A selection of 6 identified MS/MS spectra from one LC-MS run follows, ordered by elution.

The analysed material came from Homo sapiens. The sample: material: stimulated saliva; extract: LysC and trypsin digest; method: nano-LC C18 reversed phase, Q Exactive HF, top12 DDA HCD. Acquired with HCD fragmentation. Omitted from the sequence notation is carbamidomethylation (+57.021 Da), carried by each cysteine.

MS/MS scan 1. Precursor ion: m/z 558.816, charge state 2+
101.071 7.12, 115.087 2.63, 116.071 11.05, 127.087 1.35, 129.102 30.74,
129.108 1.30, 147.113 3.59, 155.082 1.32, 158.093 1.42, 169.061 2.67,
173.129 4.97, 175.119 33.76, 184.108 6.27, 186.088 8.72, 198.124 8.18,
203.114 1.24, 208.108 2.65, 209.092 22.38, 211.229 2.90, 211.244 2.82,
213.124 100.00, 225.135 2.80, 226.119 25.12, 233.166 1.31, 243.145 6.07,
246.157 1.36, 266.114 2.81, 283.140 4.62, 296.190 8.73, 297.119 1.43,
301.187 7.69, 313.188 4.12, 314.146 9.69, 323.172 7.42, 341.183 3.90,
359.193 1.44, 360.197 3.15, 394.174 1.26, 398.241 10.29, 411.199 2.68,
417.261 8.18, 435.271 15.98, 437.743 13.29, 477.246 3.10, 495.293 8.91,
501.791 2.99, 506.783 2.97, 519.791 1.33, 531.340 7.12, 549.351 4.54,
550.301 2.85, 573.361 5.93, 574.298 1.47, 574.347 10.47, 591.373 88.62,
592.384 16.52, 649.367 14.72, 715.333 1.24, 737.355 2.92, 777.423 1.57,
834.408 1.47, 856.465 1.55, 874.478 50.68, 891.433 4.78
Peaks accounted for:
- 147.113: y1+ +K
- 301.187: y3+ +PG
- 398.241: y4+ +P
- 495.293: y5+ +P
- 649.367: y7+ +GP
- 777.423: y8+ +Q
- 874.478: y9+ +P
- 437.743: y9++
- 501.791: y10++ +K
- 243.145: b2+ +NK
- 360.197: b7++
- 129.102: y1-H2O+
- 225.135: b2-H2O+
- 226.119: b2-NH3+
- 323.172: b3-NH3+
- 477.246: b10-NH3++
- 550.301: p-NH3++
- 283.140: internal-PQG
- 574.298: internal-PQGPPP
- 101.071: Imm-Q
Interpretation: NKPQGPPPPGK (0.90)
Modified residues: none
Bonds covered: 8 of 10
Precursor neutral mass: 1115.617 Da
Residues the ladder does not order: G5-P6, P9-G10

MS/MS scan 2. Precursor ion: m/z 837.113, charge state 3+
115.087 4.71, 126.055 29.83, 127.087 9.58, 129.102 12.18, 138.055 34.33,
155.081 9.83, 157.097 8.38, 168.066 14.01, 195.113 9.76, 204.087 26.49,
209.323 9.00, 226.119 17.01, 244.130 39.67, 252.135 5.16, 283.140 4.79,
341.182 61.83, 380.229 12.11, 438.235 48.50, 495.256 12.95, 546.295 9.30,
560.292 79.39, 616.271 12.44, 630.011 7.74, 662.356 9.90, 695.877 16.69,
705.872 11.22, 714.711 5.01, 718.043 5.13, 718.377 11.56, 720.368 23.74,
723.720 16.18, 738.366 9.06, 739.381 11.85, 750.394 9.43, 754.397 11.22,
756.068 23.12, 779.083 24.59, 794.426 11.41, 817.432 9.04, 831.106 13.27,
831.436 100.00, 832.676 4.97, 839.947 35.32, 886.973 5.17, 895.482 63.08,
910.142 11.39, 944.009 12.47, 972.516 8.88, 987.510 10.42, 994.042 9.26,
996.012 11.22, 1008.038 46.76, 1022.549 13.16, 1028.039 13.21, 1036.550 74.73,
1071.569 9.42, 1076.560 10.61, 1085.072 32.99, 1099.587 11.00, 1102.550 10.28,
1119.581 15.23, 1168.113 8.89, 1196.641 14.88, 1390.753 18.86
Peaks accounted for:
- 244.130: y2+ +PQ
- 341.182: y3+ +P
- 438.235: y4+ +P
- 495.256: y5+ +G
- 720.368: y7+ +PQ
- 1099.587: y11+
- 1196.641: y12+ +P
- 1390.753: y14+ +PP
- 695.877: y14++
- 738.366: b7+
- 1119.581: b10+ +PQR
- 560.292: b10++
- 705.872: b13++ +PPP
- 754.397: b14++ +P
- 831.436: b16++ +PG
- 895.482: b17++ +K
- 944.009: b18++ +P
- 1008.038: b19++ +Q
- 1036.550: b20++ +G
- 1085.072: b21++ +P
- 226.119: y2-H2O+
- 1102.550: b10-NH3+
- 886.973: b17-NH3++
- 1028.039: b20-NH3++
- 1076.560: b21-NH3++
- 831.106: p-H2O+++
- 127.087: internal-PG-CO
- 155.081: internal-PG
- 195.113: internal-PP
- 252.135: internal-PPG
- 283.140: internal-PQG
- 380.229: internal-PPGK
Interpretation: RPQGGNQPQRPPPPPGKPQGPPPQ (0.99)
Modified residues: none
Bonds covered: 12 of 23
Precursor neutral mass: 2508.317 Da
Residues the ladder does not order: R1-Q7, P8-R10, P15-G16, P23-Q24

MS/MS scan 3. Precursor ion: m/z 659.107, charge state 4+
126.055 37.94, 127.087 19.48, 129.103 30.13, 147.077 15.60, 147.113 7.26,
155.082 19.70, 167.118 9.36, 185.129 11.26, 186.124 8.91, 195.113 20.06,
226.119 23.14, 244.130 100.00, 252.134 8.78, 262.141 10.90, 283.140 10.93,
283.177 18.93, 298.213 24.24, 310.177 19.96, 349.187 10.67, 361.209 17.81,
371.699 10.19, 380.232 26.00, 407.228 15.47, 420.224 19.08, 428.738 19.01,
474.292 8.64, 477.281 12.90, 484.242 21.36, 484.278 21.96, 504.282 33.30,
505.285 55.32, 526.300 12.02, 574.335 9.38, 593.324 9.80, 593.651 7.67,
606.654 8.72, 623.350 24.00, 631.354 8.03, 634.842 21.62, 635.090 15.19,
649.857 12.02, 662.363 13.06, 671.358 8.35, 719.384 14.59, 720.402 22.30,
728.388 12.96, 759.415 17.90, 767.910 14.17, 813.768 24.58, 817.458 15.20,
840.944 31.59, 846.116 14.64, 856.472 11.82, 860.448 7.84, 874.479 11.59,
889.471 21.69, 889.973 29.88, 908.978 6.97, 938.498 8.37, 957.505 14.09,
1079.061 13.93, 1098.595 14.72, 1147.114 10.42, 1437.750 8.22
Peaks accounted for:
- 147.113: y1+ +K
- 526.300: y5+
- 623.350: y6+ +P
- 720.402: y7+ +P
- 840.944: y17++
- 889.471: y18++ +P
- 813.768: y25+++
- 846.116: y26+++ +P
- 634.842: y26++++
- 195.113: b2+ +PP
- 349.187: b4+ +PG
- 759.415: b8+
- 856.472: b9+ +P
- 428.738: b9++
- 957.505: b20++
- 129.103: y1-H2O+
- 371.699: b8-NH3++
- 420.224: b9-NH3++
- 167.118: a2+
- 252.134: internal-PPG
- 283.140: internal-PGQ
- 283.177: internal-PKG
- 380.232: internal-PKGP
- 477.281: internal-PKGPP
- 574.335: internal-PKGPPP
- 635.090: y26++++ isotope
- 889.973: y18++ isotope
Interpretation: PPPGQPKGPPPPGQPKNGGQPPPGQPK (0.90)
Modified residues: none
Bonds covered: 10 of 26
Precursor neutral mass: 2632.399 Da
Residues the ladder does not order: P3-G4, Q5-G8, P11-Q20, P23-P26

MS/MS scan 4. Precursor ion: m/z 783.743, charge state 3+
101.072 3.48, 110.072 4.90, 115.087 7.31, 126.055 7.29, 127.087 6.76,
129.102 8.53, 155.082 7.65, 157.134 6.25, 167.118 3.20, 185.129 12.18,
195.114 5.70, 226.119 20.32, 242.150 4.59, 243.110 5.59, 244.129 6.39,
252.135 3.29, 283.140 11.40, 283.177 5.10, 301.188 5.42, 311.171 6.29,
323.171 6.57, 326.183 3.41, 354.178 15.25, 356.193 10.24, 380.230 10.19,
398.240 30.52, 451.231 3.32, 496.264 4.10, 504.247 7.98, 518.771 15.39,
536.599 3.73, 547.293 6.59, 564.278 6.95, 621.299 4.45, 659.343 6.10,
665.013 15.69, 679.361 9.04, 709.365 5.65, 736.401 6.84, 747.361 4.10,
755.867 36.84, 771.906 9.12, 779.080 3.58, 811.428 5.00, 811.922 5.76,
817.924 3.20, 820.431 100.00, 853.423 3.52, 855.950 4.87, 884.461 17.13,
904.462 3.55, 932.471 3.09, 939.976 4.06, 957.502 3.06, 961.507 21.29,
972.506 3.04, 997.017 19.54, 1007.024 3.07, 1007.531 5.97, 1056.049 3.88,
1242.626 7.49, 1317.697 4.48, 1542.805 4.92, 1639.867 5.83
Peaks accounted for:
- 301.188: y3+ +PGK
- 398.240: y4+ +P
- 736.401: y8+
- 961.507: y10+ +PQ
- 1317.697: y14+
- 1542.805: y16+ +PQ
- 771.906: y16++
- 1639.867: y17+ +P
- 820.431: y17++
- 855.950: y18++ +A
- 884.461: y19++ +G
- 997.017: y21++ +PQ
- 185.129: b2+ +IA
- 242.150: b3+ +G
- 356.193: b4+ +N
- 709.365: b8+
- 932.471: b20++
- 129.102: y1-H2O+
- 283.177: y3-H2O+
- 380.230: y4-H2O+
- 811.428: y17-H2O++
- 811.922: y17-NH3++
- 939.976: y20-NH3++
- 167.118: b2-H2O+
- 564.278: b6-NH3+
- 621.299: b7-NH3+
- 157.134: a2+
- 127.087: internal-GP-CO
- 155.082: internal-GP
- 195.114: internal-PP
- 226.119: internal-PQ
- 243.110: internal-AGN
- 252.135: internal-GPP
- 283.140: internal-PQG
- 323.171: internal-PPQ
- 354.178: internal-PQGA
- 451.231: internal-PQGAP
- 101.072: Imm-Q
Interpretation: IAGNPQGAPPQGGNKPQGPPSPPGK via the M+1 peak (0.90)
Modified residues: none
Bonds covered: 13 of 24
Precursor neutral mass: 2348.207 Da (M+1 peak)
Residues the ladder does not order: I1-A2, P5-Q6, P10-Q11, G12-K15, P16-Q17, G18-P20, P23-K25

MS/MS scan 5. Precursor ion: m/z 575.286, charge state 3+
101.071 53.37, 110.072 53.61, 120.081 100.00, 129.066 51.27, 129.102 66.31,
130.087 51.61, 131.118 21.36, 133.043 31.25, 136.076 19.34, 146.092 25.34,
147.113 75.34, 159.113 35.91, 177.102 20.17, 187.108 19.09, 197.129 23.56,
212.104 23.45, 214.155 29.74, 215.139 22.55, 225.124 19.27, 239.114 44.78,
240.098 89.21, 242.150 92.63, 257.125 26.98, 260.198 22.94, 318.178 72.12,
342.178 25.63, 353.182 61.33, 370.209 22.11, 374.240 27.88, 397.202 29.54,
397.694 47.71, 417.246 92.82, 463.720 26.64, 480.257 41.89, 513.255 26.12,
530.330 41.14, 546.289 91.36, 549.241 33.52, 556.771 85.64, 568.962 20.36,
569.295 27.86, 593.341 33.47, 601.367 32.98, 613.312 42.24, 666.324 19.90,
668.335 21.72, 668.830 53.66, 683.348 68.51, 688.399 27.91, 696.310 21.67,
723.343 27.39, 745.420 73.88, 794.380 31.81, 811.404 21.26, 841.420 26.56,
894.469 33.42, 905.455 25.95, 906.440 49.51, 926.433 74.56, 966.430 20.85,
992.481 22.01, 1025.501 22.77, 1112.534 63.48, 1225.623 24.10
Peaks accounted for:
- 147.113: y1+ +K
- 260.198: y2+ +L
- 374.240: y3+ +N
- 546.289: y5+ +GD
- 683.348: y6+ +H
- 342.178: y6++
- 811.404: y7+ +Q
- 926.433: y8+ +D
- 463.720: y8++
- 1025.501: y9+ +V
- 513.255: y9++
- 1112.534: y10+ +S
- 556.771: y10++
- 1225.623: y11+ +I
- 613.312: y11++
- 257.125: b2+ +QQ
- 370.209: b3+ +L
- 129.102: y1-H2O+
- 130.087: y1-NH3+
- 666.324: y6-NH3+
- 794.380: y7-NH3+
- 397.202: y7-H2O++
- 397.694: y7-NH3++
- 668.335: y12-H2O++
- 668.830: y12-NH3++
- 239.114: b2-H2O+
- 240.098: b2-NH3+
- 353.182: b3-NH3+
- 480.257: b4-H2O+
- 593.341: b5-H2O+
- 894.469: b8-H2O+
- 723.343: b13-H2O++
- 101.071: a1+
- 568.962: p-H2O+++
- 159.113: internal-SV-CO
- 187.108: internal-SV
- 214.155: internal-QL-CO
- 242.150: internal-QL
- 110.072: Imm-H
- 569.295: p-H2O+++ isotope
Interpretation: QQLQISVDQHGDNLK via the M+1 peak (0.90)
Modified residues: none
Bonds covered: 12 of 14
Precursor neutral mass: 1722.836 Da (M+1 peak)
Residues the ladder does not order: G11-D12

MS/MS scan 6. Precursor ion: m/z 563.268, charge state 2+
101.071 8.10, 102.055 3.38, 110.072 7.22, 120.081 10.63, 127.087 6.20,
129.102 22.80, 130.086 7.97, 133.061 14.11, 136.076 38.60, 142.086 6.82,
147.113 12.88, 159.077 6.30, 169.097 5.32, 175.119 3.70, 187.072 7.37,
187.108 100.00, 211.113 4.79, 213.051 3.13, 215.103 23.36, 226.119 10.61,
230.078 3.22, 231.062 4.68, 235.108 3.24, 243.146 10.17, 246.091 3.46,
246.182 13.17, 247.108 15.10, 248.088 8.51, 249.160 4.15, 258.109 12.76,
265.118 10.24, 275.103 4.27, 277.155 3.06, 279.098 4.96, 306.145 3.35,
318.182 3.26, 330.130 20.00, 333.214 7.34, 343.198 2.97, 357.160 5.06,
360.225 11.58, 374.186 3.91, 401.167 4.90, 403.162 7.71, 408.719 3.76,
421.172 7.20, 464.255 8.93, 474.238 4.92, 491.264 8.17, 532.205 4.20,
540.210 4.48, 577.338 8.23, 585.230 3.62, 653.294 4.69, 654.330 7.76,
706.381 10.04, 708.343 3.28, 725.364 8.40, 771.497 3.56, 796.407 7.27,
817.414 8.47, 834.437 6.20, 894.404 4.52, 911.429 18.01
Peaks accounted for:
- 246.182: y2+ +KV
- 360.225: y3+ +N
- 491.264: y4+ +M
- 654.330: y5+ +Y
- 725.364: y6+ +A
- 796.407: y7+ +A
- 911.429: y8+ +D
- 215.103: b2+ +DV
- 330.130: b3+ +D
- 401.167: b4+ +A
- 343.198: y3-NH3+
- 474.238: y4-NH3+
- 708.343: y6-NH3+
- 894.404: y8-NH3+
- 187.108: a2+
- 159.077: internal-DA-CO
- 187.072: internal-DA
- 235.108: internal-AY
- 243.146: internal-NK
- 246.091: internal-MN
- 258.109: internal-DAA
- 306.145: internal-AAY
- 374.186: internal-MNK
- 421.172: internal-DAAY
- 136.076: Imm-Y
Interpretation: DVDAAYMNKV (0.99)
Modified residues: none
Bonds covered: 7 of 9
Precursor neutral mass: 1124.521 Da
Residues the ladder does not order: D1-V2, K9-V10